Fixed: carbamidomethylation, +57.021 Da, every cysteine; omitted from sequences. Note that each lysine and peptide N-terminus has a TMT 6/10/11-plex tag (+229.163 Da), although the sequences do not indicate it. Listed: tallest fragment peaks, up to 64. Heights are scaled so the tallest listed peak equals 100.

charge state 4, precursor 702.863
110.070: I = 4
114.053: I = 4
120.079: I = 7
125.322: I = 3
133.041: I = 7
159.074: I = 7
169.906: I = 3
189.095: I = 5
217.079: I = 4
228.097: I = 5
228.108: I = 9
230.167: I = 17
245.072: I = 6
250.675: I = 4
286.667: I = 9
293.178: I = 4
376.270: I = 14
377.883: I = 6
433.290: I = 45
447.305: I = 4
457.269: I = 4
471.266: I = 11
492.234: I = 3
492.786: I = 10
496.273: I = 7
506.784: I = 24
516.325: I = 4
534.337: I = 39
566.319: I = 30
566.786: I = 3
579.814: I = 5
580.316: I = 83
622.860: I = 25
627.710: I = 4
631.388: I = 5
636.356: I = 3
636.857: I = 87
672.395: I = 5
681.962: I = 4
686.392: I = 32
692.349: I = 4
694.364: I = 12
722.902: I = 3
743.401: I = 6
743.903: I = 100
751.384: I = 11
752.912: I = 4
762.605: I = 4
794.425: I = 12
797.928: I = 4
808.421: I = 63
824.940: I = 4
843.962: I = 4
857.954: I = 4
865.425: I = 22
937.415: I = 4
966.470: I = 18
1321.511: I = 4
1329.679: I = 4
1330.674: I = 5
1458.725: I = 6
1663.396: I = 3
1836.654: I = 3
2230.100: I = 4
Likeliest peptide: KHGCAFLVDEVQTGGGCTGK (99%)
Explained intensity: 65%
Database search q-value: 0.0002
Source protein: 4-aminobutyrate aminotransferase, mitochondrial (Abat, P61922)
Residues: 318-337
Residues the ladder does not order: K1-C4, E10-V11
Peak annotations:
110.070: I = 4 imm H
114.053: I = 4 unknown
120.079: I = 7 imm F
125.322: I = 3 unknown
133.041: I = 7 imm C(cam)
159.074: I = 7 internal-TG
169.906: I = 3 unknown
189.095: I = 5 unknown
217.079: I = 4 internal-DE-CO
228.097: I = 5 unknown
228.108: I = 9 unknown
230.167: I = 17 tag ion
245.072: I = 6 internal-DE
250.675: I = 4 unknown
286.667: I = 9 unknown
293.178: I = 4 unknown
376.270: I = 14 y(1)
377.883: I = 6 unknown
433.290: I = 45 y(2)
447.305: I = 4 unknown
457.269: I = 4 unknown
471.266: I = 11 b(4)++
492.234: I = 3 unknown
492.786: I = 10 unknown
496.273: I = 7 b(9)+++
506.784: I = 24 b(5)++
516.325: I = 4 y(3)-H2O
534.337: I = 39 y(3)
566.319: I = 30 unknown
566.786: I = 3 unknown
579.814: I = 5 unknown
580.316: I = 83 b(6)++
622.860: I = 25 unknown
627.710: I = 4 unknown
631.388: I = 5 unknown
636.356: I = 3 unknown
636.857: I = 87 b(7)++
672.395: I = 5 unknown
681.962: I = 4 unknown
686.392: I = 32 b(8)++
692.349: I = 4 unknown
694.364: I = 12 y(4)
722.902: I = 3 unknown
743.401: I = 6 unknown
743.903: I = 100 b(9)++
751.384: I = 11 y(5)
752.912: I = 4 unknown
762.605: I = 4 unknown
794.425: I = 12 unknown
797.928: I = 4 unknown
808.421: I = 63 unknown
824.940: I = 4 unknown
843.962: I = 4 unknown
857.954: I = 4 b(11)++
865.425: I = 22 y(7)
937.415: I = 4 unknown
966.470: I = 18 y(8)
1321.511: I = 4 unknown
1329.679: I = 4 unknown
1330.674: I = 5 unknown
1458.725: I = 6 unknown
1663.396: I = 3 unknown
1836.654: I = 3 unknown
2230.100: I = 4 unknown

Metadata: Organism: Mus musculus. Sample conditions: run type: fraction series; material: striatum; mixed conditions: vehicle + L-dopa and sitagliptin + L-dopa; fraction: fraction 07. The enzyme used for digestion was trypsin. Instrument: Orbitrap Exploris 240; fragmentation: HCD.